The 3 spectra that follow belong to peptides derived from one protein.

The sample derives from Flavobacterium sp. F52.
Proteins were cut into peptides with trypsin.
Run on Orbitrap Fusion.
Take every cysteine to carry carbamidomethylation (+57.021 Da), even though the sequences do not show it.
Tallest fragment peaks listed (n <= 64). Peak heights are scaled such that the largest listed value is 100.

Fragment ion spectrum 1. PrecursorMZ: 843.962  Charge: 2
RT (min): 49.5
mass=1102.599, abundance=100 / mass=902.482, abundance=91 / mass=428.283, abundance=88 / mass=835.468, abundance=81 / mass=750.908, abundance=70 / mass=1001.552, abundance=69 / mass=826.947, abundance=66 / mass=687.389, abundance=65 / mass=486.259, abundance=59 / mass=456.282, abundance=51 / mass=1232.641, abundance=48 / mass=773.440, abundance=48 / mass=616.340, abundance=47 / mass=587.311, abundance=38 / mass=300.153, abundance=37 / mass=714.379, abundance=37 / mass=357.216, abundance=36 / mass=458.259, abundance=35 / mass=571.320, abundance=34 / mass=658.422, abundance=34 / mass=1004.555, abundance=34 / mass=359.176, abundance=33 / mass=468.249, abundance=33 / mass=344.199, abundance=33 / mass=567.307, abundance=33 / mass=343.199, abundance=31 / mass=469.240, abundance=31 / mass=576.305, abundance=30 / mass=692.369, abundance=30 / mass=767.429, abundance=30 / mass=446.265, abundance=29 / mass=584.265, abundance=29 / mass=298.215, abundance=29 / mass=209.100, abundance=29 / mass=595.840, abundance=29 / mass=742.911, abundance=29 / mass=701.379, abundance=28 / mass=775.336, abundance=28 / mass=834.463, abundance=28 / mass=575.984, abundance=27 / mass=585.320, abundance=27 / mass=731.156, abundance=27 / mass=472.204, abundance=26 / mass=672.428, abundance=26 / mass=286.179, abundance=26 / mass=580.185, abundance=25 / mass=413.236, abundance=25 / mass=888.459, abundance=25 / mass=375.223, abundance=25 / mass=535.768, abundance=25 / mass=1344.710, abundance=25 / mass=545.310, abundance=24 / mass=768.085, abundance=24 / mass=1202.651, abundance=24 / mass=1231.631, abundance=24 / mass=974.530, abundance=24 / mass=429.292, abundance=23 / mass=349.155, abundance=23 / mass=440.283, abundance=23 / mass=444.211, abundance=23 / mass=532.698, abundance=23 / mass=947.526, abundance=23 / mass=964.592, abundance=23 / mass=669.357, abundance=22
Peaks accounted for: 375.223 y3 +DLK | 446.265 y4 +A | 658.422 y6 +VI | 773.440 y7 +D | 902.482 y8 +E | 1001.552 y9 +V | 1102.599 y10 +T | 1231.631 y11 +E | 1344.710 y12 +L | 701.379 y13 2+ +G | 750.908 y14 2+ +V | 286.179 b3 +VSV | 343.199 b4 +G | 456.282 b5 +L | 585.320 b6 +E | 357.216 y3-H2O | 692.369 y13-H2O 2+ | 567.307 b6-H2O | 767.429 b8-H2O | 300.153 internal GLE
Call: VSVGLETVEDVIADLK, 99%

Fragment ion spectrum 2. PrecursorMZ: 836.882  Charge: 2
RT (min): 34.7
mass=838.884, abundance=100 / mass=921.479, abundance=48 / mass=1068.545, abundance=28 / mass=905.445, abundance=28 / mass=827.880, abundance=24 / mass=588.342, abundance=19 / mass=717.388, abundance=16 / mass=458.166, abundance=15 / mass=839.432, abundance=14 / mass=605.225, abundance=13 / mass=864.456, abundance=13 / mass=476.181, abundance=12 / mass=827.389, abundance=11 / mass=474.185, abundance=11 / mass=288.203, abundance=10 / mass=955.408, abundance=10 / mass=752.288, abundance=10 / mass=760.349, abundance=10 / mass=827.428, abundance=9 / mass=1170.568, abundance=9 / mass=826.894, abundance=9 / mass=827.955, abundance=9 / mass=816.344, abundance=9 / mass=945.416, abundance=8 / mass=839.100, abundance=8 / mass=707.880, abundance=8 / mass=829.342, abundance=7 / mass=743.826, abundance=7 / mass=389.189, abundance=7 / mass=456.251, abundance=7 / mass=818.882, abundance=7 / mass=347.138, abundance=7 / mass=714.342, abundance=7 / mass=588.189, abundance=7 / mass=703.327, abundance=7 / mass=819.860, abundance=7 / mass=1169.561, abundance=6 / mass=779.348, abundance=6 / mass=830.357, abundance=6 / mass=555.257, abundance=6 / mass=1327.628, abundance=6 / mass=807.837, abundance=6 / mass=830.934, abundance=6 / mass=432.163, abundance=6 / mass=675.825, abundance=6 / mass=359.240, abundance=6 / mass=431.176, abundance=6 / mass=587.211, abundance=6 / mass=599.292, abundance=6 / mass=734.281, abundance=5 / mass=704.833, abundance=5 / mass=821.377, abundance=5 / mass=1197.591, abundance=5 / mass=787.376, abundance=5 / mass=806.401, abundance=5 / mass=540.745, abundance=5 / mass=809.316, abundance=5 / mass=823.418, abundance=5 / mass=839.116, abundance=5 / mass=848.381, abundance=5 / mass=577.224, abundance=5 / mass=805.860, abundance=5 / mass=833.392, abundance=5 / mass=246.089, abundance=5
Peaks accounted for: 288.203 y2 +IR | 359.240 y3 +A | 588.342 y5 +TQ | 717.388 y6 +E | 864.456 y7 +F | 921.479 y8 +G | 1068.545 y9 +F | 1197.591 y10 +E | 599.292 y10 2+ | 714.342 y12 2+ +TE | 246.089 b2 +MN | 347.138 b3 +T | 476.181 b4 +E | 605.225 b5 +E | 752.288 b6 +F | 809.316 b7 +G | 458.166 b4-H2O | 587.211 b5-H2O | 588.189 b5-NH3 | 734.281 b6-H2O | 577.224 a5 | 827.880 p-H2O 2+ | 474.185 internal NTEE
Call: MNTEEFGFETQAIR, 99%

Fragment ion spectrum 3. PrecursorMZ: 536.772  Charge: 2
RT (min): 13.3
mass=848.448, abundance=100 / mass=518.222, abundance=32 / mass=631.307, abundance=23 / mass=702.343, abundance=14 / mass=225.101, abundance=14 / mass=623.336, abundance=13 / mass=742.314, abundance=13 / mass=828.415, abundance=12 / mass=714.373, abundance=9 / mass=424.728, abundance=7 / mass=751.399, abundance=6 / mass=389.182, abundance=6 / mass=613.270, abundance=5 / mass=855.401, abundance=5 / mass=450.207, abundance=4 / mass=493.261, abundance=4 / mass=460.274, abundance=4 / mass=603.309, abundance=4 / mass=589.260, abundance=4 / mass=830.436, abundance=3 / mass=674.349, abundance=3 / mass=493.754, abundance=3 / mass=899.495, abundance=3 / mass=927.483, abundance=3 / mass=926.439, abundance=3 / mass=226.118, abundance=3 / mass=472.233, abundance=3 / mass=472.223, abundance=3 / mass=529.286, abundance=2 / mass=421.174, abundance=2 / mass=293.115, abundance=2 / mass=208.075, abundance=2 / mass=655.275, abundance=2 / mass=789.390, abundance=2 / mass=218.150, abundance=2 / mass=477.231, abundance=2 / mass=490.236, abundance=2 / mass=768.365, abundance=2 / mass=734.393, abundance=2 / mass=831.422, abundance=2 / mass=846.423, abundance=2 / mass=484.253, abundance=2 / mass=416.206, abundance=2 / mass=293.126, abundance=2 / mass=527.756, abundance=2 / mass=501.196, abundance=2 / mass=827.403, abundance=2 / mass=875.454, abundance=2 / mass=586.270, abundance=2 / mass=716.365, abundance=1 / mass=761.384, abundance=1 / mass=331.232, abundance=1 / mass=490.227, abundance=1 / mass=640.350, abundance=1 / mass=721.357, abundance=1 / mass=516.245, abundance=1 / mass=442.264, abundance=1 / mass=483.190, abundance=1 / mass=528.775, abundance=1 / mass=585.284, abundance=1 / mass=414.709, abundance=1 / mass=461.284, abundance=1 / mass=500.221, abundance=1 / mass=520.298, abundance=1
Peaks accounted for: 218.150 y2 +AK | 331.232 y3 +I | 460.274 y4 +E | 623.336 y5 +Y | 751.399 y6 +Q | 848.448 y7 +P | 424.728 y7 2+ | 493.261 y8 2+ +H | 225.101 b2 +SH | 450.207 b4 +PQ | 613.270 b5 +Y | 742.314 b6 +E | 855.401 b7 +I | 926.439 b8 +A | 442.264 y4-H2O | 830.436 y7-H2O | 831.422 y7-NH3 | 484.253 y8-H2O 2+ | 827.403 a7 | 226.118 internal PQ | 293.115 internal YE | 389.182 internal PQY | 421.174 internal QYE | 477.231 internal YEIA | 518.222 internal PQYE | 631.307 internal PQYEI | 702.343 internal PQYEIA
Call: SHPQYEIAK, 99%

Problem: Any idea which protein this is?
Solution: O-succinylhomoserine sulfhydrylase (metZ, A0AAC9D0M1, Flavobacterium anhuiense).

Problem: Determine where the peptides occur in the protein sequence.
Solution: MNTEEFGFETQAIR (1-14), SHPQYEIAK (291-299), VSVGLETVEDVIADLK (371-386).

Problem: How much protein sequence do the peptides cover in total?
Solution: 10% of the sequence (39 out of 390 residues).